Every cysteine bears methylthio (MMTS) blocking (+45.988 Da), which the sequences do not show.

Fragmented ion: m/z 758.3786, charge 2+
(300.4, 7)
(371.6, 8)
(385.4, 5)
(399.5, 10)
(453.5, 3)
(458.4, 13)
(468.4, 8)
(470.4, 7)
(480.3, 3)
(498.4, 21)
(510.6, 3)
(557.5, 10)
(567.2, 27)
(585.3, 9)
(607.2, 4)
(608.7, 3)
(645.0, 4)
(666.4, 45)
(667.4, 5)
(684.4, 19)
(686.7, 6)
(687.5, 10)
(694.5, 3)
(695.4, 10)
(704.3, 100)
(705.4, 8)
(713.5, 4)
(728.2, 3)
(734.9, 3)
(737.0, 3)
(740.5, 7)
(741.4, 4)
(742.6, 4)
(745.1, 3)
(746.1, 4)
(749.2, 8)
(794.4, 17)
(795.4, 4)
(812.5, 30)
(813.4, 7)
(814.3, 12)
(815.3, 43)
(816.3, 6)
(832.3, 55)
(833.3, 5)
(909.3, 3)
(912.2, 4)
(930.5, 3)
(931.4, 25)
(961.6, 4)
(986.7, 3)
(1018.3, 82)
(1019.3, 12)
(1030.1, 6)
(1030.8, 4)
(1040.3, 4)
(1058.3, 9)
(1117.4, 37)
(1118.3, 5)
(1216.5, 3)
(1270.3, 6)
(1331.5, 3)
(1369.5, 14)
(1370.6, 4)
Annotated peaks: y6 (704.3) | y9 (1018.3) | y7 (832.3) | y12++ or b7-H2O (666.4) | y7-NH3 (815.3) | y10 (1117.4) | b8 (812.5) | b6-H2O (567.2) | y8 (931.4) | b5 (498.4) | b7 (684.4) | b8-H2O (794.4) | b13 (1369.5) | y4 (458.4) | y9 iso1 (1019.3) | y7-H2O (814.3) | b4 (399.5) | a6 (557.5) | b6 (585.3) | b10 (1058.3) | y6 iso1 (705.4) | parent-H2O++ (749.2) | a5 (470.4) | b8 iso1 (813.4) | y7-NH3 iso1 (816.3) | y10 iso1 (1118.3) | y7 iso1 (833.3) | y5 (607.2) | b13 iso1 (1370.6) | b5-H2O (480.3) | y11 (1216.5) | y12 (1331.5) | b9 (909.3)
What it could be:
* LADVVSVQPCPDVK [0.99]
Calculated monoisotopic mass: 1514.7473 Da
Mass error: -3.1 ppm
Intensity explained: 82%
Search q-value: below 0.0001
Source protein: vesicle-fusing ATPase (BEMITA_LOCUS9787, A0A9P0G2J7)
Organism: Bemisia tabaci
Precursor neutral mass: 1514.743 Da

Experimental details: The material is from Bemisia tabaci. Recorded for this sample: material: whole adult insects; medium: cotton seedlings. The enzyme used for digestion was trypsin. Mass spectrometer: LTQ Orbitrap Velos. Fragment m/z values are accurate only to about 0.5.